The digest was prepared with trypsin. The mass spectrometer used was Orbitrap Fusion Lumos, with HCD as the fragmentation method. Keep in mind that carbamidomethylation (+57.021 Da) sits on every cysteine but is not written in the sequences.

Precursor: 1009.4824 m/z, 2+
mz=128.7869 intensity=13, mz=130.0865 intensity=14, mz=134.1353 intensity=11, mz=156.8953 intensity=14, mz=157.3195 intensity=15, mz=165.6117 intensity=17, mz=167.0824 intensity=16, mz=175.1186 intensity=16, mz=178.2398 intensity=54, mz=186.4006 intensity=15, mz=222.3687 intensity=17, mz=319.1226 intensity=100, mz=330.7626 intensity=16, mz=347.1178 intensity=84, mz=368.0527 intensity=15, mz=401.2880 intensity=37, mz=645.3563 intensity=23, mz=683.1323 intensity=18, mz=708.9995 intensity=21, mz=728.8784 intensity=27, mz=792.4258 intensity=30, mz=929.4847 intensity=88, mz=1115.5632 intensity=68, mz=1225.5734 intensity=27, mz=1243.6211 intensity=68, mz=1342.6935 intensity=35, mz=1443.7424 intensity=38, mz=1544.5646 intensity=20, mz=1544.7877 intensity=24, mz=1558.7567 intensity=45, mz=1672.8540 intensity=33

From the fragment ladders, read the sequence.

The precursor's neutral mass is 2016.950 Da, given m/z 1009.4824 and charge 2+.

From a start of water plus a proton (19.018), the y ions read from the C-terminal end:
y1 175.1186: +156.1008 = R
y3 401.2880: +226.1694 = a gap consistent with L/I + L/I
y5 645.3563: +244.0683 = possibly D + E, or M(+15.99) + P
y6 792.4258: +147.0695 = F
y7 929.4847: +137.0589 = H
y8 1115.5632: +186.0785 = W
y9 1243.6211: +128.0579 = Q
y10 1342.6935: +99.0724 = V
y11 1443.7424: +101.0489 = T
y12 1558.7567: +115.0143 = D
Spacing between the final y ion and MH+: 459.20 = a gap of unknown composition

Putting the steps together: {459.20}DTVQWHF{244.0683}{226.1694}R. This is not a full sequence.

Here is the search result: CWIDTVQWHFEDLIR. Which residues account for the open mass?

Gap 459.20 -> C[Carbamidomethyl]WI (459.194)
Gap 244.0683 -> ED (244.070)
Gap 226.1694 -> LI (226.168)
Its calculated mass is 2016.952 Da, and the precursor gives 2016.950.

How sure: 99%
Fragment annotation:
- 175.1186: y1 +R
- 401.2880: y3 +LI
- 645.3563: y5 +ED
- 792.4258: y6 +F
- 929.4847: y7 +H
- 1115.5632: y8 +W
- 1243.6211: y9 +Q
- 1342.6935: y10 +V
- 1443.7424: y11 +T
- 1558.7567: y12 +D
- 347.1178: b2 +CW
- 319.1226: a2